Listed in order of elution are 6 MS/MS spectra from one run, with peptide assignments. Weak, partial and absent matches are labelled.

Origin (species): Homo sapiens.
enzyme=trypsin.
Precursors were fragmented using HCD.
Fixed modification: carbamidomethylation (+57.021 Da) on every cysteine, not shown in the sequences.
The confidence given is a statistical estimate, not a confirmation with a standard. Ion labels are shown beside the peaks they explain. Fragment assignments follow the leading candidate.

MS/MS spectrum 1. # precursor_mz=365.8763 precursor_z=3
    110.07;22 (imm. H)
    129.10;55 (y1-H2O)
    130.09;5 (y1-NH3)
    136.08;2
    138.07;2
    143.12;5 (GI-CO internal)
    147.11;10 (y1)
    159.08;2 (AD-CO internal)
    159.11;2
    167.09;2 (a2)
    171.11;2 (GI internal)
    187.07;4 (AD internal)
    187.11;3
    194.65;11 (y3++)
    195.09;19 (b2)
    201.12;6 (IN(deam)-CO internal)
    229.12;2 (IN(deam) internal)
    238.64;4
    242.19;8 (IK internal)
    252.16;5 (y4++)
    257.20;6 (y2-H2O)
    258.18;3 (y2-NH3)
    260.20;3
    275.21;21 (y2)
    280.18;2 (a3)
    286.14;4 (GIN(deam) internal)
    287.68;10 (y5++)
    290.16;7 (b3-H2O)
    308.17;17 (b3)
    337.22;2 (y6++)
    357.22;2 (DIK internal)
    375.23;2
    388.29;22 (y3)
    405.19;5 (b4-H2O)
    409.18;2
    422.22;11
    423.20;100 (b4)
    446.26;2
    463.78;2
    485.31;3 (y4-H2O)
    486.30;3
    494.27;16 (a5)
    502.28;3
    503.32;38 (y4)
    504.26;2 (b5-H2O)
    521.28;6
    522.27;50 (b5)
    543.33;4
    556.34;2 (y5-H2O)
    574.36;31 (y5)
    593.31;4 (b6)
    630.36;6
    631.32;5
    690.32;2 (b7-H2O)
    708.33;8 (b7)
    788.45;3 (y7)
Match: HGIN(deam)VADIKK (confidence 0.99)

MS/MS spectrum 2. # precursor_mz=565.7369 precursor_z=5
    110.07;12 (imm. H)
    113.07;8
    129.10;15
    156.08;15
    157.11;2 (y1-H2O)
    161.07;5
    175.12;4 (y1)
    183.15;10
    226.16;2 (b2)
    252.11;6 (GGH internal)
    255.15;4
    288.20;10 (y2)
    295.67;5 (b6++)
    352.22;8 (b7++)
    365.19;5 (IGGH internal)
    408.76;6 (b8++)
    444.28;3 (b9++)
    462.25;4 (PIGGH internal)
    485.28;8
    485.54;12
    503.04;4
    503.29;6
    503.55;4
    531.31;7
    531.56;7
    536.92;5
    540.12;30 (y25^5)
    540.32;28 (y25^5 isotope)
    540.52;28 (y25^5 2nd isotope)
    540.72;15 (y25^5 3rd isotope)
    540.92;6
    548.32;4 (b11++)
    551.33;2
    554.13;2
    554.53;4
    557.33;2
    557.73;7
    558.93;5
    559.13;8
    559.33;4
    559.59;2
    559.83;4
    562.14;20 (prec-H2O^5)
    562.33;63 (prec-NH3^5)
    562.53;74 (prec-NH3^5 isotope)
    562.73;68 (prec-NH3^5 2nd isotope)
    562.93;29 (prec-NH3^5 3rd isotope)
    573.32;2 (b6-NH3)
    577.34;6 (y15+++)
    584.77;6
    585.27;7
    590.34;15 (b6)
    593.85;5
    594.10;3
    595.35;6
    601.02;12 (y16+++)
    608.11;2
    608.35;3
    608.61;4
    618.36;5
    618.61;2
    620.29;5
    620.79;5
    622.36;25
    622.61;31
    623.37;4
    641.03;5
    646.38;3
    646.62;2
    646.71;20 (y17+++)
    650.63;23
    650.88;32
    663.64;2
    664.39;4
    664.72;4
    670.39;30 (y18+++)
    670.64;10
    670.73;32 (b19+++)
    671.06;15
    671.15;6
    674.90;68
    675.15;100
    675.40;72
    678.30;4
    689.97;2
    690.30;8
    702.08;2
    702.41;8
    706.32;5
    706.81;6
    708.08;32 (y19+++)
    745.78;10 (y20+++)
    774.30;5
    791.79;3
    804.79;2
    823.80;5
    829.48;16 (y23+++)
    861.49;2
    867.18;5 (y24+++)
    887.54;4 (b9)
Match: KPIGGHILAHASTTRISLRKGRGELR (confidence 0.90)

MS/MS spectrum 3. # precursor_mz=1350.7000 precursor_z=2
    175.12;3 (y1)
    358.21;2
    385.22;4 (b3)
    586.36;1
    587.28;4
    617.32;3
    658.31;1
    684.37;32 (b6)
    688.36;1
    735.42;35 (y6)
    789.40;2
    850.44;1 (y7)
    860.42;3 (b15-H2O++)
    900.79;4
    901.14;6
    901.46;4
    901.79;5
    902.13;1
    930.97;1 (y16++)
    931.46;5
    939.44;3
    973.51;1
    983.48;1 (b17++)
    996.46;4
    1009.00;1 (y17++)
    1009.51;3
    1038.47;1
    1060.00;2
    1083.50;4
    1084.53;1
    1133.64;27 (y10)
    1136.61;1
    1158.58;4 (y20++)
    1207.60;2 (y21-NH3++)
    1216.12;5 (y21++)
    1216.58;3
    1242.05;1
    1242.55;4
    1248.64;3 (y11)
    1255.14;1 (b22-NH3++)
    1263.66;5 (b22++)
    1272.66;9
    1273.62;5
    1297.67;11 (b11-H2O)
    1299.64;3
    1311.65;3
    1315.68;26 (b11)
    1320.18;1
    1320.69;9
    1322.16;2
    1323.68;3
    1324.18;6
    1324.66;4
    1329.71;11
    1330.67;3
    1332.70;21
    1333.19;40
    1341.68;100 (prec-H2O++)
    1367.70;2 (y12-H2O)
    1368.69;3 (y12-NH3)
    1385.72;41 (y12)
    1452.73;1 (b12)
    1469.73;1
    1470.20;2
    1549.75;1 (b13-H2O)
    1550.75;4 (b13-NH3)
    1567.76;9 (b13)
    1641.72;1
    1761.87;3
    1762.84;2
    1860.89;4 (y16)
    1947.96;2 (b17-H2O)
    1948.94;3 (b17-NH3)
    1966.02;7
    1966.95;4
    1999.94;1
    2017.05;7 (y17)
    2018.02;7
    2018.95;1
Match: LRDIADRFNVDHDAVLDNVLYAR (confidence 0.90)

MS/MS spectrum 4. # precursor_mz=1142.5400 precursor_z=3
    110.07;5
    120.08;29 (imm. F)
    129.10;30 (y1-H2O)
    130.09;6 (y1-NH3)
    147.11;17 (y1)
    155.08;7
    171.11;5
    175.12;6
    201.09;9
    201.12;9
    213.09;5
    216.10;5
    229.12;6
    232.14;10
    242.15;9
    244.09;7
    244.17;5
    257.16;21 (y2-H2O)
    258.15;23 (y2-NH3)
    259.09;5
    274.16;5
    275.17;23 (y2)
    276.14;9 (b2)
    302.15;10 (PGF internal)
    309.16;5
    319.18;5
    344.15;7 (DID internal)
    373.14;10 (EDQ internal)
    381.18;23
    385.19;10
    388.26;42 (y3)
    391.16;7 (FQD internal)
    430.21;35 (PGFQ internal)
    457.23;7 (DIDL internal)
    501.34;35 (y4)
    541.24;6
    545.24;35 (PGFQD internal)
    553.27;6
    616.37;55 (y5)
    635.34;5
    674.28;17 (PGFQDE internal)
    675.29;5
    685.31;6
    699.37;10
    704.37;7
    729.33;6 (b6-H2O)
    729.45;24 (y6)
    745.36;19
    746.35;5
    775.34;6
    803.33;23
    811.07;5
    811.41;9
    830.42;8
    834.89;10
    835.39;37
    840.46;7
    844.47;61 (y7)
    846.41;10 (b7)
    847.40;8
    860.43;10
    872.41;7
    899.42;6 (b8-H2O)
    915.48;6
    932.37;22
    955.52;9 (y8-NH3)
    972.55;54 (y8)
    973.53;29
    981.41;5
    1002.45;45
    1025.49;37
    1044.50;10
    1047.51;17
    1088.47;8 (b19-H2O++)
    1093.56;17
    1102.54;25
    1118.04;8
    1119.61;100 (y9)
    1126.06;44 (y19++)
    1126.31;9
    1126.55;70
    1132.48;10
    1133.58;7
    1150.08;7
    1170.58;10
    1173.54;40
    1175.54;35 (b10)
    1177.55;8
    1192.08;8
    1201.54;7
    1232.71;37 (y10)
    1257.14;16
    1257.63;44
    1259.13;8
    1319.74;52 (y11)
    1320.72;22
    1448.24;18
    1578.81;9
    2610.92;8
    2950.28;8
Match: M(ox)KEDQVVAEEPGFQDEEESLFQDIDLLQK (confidence 0.99)

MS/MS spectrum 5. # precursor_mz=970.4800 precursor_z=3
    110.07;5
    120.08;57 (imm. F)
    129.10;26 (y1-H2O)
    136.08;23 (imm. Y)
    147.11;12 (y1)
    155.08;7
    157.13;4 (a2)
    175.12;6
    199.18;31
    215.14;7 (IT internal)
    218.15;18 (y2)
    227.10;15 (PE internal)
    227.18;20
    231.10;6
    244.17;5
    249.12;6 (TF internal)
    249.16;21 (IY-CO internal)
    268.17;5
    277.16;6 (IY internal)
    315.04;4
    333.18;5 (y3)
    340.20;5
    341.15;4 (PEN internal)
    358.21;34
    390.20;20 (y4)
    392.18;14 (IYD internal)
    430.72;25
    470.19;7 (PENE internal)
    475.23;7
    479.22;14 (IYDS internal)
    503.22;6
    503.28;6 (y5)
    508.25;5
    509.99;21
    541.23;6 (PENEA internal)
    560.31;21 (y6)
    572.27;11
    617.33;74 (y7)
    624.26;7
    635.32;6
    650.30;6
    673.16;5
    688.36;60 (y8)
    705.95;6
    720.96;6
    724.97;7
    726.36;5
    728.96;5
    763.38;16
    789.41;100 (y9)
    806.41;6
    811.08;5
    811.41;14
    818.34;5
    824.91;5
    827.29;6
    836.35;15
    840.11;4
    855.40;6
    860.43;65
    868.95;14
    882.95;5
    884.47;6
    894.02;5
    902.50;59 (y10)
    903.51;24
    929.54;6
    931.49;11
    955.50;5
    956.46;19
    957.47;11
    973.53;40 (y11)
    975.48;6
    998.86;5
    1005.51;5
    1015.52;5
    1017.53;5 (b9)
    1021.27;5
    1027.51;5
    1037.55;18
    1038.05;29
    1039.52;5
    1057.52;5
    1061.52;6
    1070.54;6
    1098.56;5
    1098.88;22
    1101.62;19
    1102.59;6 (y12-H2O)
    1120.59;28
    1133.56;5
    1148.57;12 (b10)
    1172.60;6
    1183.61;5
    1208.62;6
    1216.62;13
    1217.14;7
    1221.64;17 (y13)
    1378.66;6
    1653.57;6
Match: IAKIYDSPEMPENEATFAITAGGIGDAK (confidence 0.99)

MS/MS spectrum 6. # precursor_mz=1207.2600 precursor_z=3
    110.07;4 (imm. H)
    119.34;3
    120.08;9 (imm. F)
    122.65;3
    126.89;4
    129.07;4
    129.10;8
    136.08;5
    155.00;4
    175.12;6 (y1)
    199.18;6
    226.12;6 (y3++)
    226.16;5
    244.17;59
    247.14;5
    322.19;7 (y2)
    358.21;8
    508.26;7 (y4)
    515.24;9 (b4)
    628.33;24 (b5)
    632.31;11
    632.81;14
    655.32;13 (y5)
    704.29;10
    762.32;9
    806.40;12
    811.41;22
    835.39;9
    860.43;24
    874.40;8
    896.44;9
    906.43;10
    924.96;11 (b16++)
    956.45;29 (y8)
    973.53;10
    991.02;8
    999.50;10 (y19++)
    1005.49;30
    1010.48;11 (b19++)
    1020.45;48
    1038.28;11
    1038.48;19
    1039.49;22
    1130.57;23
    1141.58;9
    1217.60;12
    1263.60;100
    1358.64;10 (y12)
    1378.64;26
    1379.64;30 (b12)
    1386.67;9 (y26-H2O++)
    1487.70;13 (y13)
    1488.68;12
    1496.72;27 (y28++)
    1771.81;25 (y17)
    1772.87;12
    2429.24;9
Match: MVFHITTGSQ(deam)EFDKLLGGGIESMAITEAFGEFR (confidence 0.80); or MVFHITTGSQEFDKLLGGGIESMAITEAFGEFR via the M+1 peak (confidence 0.05)